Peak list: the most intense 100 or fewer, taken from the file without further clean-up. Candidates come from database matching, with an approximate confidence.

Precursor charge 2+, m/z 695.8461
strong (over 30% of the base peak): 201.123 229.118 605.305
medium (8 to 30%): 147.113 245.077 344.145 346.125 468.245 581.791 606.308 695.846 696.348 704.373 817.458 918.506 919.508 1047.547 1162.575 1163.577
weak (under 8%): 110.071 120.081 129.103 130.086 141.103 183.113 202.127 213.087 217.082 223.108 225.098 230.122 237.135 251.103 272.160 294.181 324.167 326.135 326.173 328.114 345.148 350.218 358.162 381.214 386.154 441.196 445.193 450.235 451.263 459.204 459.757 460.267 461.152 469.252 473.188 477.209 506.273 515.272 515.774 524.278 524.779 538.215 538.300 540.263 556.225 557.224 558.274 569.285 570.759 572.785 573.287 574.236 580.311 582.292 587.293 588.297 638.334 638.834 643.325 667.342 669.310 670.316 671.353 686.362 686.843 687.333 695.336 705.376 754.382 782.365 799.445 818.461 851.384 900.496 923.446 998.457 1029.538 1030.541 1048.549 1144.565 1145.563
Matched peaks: 110.07: Imm-H, 120.08: Imm-F, 129.10: y1-H2O, 130.09: y1-NH3, 147.11: y1, 201.12: a2, 202.13: a2 iso1, 217.08: DE-CO internal, 225.10: HS internal, 229.12: b2, 230.12: b2 iso1, 237.14: VH internal, 245.08: DE internal, 294.18: y2, 324.17: VHS internal, 326.14: b3-H2O, 328.11: DET-H2O internal, 344.15: b3, 345.15: b3 iso1, 346.13: DET internal, 350.22: LVH internal, 358.16: LDE internal, 381.21: y3, 445.19: a4, 450.24: y4-H2O, 451.26: TLVH internal, 459.76: y8^2+, 468.25: y4, 469.25: y4 iso1, 473.19: b4, 515.27: y9-H2O^2+, 515.77: y9-H2O^2+ iso1, 524.28: y9^2+, 524.78: y9^2+ iso1, 556.23: b5-H2O, 557.22: b5-H2O iso1, 572.79: y10-H2O^2+, 573.29: y10-H2O^2+ iso1, 574.24: b5, 581.79: y10^2+, 582.29: y10^2+ iso1, 587.29: y5-H2O, 588.30: y5-H2O iso1, 605.31: y5, 606.31: y5 iso1, 638.33: y11^2+, 638.83: y11^2+ iso1, 669.31: b6-H2O, 670.32: b6-H2O iso1, 686.36: y6-H2O, 686.84: prec-H2O^2+, 695.85: prec^2+, 696.35: prec^2+ iso1, 704.37: y6, 705.38: y6 iso1, 799.45: y7-H2O, 817.46: y7, 818.46: y7 iso1, 900.50: y8-H2O, 918.51: y8, 919.51: y8 iso1, 923.45: b8, 1029.54: y9-H2O, 1030.54: y9-H2O iso1, 1047.55: y9, 1048.55: y9 iso1, 1144.57: y10-H2O, 1145.56: y10-H2O iso1, 1162.58: y10, 1163.58: y10 iso1
Candidates, best first:
1. DLDETLVHSSFK, probability 99%
Observed mass: 1389.678 Da | Stretches of unproven order: none

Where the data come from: The sample: run type: standard. MS/MS fragmentation: HCD. Origin: chemical peptide synthesis.